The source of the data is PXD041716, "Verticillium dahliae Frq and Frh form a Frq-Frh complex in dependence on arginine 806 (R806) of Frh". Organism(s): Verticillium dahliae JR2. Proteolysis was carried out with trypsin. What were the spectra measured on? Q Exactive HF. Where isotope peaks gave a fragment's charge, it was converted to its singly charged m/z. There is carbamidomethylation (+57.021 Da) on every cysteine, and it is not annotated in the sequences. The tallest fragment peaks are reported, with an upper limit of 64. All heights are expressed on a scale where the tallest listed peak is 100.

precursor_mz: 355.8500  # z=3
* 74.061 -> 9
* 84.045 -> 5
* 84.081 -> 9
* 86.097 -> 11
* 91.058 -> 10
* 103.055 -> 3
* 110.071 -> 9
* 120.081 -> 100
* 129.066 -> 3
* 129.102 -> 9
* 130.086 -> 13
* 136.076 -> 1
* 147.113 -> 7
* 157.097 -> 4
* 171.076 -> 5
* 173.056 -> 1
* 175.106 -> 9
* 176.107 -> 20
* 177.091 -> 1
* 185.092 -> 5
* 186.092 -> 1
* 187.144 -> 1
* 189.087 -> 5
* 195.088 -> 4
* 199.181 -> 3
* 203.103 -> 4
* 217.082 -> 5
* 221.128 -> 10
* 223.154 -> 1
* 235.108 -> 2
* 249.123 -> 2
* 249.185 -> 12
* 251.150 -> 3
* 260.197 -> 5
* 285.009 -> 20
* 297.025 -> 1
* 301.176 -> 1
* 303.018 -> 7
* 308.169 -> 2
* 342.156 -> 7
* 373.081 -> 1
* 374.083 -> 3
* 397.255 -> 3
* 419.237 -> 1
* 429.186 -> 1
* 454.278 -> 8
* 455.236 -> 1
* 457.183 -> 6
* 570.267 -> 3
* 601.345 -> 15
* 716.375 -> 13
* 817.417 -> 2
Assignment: FTTDFGHLK
ID confidence: firm
Alternative assignments: none in contention
Mods: none
Elemental formula: C50H72N12O14
Mass error: -0.9 ppm
Bonds covered: 7 of 8
From protein: Lysine--tRNA ligase (BJF96_g2859, A0A2J8CAE0)
Residues the ladder does not order: F1-T2
Peak assignments: 147.113 -> y(1) | 74.061 -> y(1)^2 | 260.197 -> y(2) | 397.255 -> y(3) | 454.278 -> y(4) | 601.345 -> y(5) | 301.176 -> y(5)^2 | 716.375 -> y(6) | 817.417 -> y(7) | 249.123 -> b(2) | 129.102 -> y(1)-H2O | 130.086 -> y(1)-NH3 | 221.128 -> a(2) | 175.106 -> int TT-CO | 185.092 -> int TT-H2O | 189.087 -> int TD-CO | 195.088 -> int GH | 203.103 -> int TT | 217.082 -> int TD | 223.154 -> int HL-CO | 251.150 -> int HL | 308.169 -> int GHL | 342.156 -> int FGH | 455.236 -> int FGHL | 457.183 -> int DFGH | 84.081 -> Imm-K-NH3 | 86.097 -> Imm-L/I | 110.071 -> Imm-H | 120.081 -> Imm-F